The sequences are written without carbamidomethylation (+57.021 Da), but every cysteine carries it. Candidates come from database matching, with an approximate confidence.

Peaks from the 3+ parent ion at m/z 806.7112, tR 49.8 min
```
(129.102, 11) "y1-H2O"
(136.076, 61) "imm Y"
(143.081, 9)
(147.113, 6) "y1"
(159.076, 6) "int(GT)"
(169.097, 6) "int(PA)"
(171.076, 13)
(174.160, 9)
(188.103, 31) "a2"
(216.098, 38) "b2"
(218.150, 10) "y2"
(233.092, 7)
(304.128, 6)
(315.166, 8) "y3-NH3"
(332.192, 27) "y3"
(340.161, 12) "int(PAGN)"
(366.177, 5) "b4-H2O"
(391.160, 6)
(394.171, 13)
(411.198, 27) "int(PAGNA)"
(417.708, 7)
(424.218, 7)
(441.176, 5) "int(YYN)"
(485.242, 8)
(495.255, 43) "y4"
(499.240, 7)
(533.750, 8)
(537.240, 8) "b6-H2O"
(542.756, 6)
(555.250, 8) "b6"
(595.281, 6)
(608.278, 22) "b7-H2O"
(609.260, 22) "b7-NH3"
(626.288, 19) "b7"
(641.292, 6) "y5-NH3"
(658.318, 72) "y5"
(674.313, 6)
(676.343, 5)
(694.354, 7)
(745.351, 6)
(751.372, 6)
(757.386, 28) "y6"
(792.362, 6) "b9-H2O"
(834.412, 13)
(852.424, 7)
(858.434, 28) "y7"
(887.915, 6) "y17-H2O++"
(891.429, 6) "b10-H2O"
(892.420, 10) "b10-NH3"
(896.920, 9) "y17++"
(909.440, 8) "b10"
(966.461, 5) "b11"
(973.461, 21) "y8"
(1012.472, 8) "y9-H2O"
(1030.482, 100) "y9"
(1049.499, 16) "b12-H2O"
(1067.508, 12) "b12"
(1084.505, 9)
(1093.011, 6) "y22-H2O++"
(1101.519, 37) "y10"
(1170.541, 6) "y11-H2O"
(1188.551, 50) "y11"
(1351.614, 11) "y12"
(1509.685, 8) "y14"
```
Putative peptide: NTPAGNAPSVGTYSAGDTVYYNAK 0.99
Mods: none
Molecular formula: C105H156N28O38
Calculated monoisotopic mass: 2417.1135 Da
Mass error: -0.7 ppm
Share of listed intensity explained: 83%
Bonds covered: 17 of 23
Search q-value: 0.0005
Measured neutral mass: 2417.112 Da
Order taken from the database: N1-T2, P3-N6, P8-V10

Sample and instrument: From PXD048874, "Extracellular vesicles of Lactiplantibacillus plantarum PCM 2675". Sample details: organism: Lactiplantibacillus plantarum; strain: PCM 2675; material: extracellular vesicles; medium: MRS agar. Cleaved with trypsin. Instrument used: Q Exactive HF.